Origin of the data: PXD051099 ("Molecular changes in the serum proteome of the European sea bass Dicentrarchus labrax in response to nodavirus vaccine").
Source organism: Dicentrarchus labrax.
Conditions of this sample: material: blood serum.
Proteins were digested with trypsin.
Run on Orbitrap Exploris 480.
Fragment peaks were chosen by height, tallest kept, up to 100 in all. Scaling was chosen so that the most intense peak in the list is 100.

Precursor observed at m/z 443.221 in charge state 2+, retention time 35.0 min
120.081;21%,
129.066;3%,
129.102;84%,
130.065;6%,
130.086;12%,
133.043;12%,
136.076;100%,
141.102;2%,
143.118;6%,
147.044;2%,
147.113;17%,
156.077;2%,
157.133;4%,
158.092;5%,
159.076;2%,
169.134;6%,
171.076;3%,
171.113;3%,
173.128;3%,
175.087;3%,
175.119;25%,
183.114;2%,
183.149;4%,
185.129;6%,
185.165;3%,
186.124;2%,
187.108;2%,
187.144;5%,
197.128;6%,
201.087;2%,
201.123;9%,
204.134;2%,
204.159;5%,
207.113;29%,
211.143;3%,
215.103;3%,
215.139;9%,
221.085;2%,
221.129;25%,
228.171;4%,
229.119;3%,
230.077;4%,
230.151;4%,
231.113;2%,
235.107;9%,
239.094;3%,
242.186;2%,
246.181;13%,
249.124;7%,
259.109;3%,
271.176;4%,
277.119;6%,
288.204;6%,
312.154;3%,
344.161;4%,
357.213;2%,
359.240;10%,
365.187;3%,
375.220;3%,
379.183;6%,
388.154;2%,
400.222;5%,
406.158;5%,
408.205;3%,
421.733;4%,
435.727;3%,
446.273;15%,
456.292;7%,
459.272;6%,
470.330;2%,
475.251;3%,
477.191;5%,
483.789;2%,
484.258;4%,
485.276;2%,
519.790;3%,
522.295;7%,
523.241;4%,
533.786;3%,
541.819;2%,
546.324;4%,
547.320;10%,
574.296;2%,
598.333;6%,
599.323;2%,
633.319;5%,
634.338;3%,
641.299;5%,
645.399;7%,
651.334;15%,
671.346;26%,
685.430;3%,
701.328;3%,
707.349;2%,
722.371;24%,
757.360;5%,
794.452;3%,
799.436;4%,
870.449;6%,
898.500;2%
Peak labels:
y1 147.113
y2 246.181
y3 375.220
y4 522.295
y5 651.334
y6 722.371
b2 235.107
y1-H2O 129.102
y1-NH3 130.086
y2-H2O 228.171
y3-H2O 357.213
y5-H2O 633.319
a2 207.113
internal-EFE 406.158
immonium F 120.081
immonium Y 136.076
Top candidate: YAEFEVK
Match probability: 99%
Not ruled out: none in contention
Molecular formula: C42H60N8O13
Matched intensity: 45%
Cleavages seen: 6 of 6
Source protein: Complement component c3-1 (C3, F8R8R0)
Residues: 226-232
Organism: Dicentrarchus labrax
Precursor neutral mass: 884.427 Da
Termini: one end was not made by the enzyme